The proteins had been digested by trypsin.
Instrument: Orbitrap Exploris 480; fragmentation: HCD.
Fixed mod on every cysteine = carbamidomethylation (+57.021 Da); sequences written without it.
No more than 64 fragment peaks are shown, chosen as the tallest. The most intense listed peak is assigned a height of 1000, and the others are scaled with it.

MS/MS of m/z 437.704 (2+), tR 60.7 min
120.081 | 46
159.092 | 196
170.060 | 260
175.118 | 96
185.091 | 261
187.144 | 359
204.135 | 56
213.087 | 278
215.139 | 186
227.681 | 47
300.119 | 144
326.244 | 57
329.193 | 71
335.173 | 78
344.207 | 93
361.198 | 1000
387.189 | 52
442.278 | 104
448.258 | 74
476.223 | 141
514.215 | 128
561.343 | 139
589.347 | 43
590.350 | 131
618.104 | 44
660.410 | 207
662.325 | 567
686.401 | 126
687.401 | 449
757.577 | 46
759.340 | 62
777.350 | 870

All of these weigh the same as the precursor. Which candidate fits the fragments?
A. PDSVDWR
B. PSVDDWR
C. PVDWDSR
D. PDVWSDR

The answer is PDSVDWR, option A. b and y ions matched to peaks: 8 for A, 6 for B, 2 for C and 4 for D.

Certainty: 99%
Fragment assignments: {"W immonium": 159.092, "y1+": 175.118, "a2+": 185.091, "b2+": 213.087, "b3+": 300.119, "y2+": 361.198, "y3+": 476.223, "b5+": 514.215, "y5+": 662.325, "y6-H2O+": 759.340, "y6+": 777.350}